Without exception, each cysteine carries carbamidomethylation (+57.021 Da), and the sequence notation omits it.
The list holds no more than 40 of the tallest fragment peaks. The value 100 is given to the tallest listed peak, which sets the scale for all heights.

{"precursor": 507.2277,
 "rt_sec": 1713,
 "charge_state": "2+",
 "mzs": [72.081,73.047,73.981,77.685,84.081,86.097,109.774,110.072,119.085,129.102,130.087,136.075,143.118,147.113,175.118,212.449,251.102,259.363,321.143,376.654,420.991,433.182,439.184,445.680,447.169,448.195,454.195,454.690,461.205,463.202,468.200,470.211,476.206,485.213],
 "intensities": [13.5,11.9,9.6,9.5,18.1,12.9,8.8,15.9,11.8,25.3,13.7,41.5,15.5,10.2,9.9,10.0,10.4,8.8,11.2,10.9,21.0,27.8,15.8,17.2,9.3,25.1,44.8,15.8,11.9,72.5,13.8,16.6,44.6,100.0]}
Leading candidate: FYHDFER
Match probability: 65%
Other contenders: something else (35%)
Neutral mass: 1012.441 Da
Peaks accounted for: {"110.072": "imm(H)", "136.075": "imm(Y)", "175.118": "y1", "448.195": "b3"}

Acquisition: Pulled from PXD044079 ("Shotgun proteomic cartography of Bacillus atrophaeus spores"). The biological source of the sample is Bacillus atrophaeus ATCC 9372. The enzyme used for digestion was trypsin. Acquisition was done on Q Exactive HF.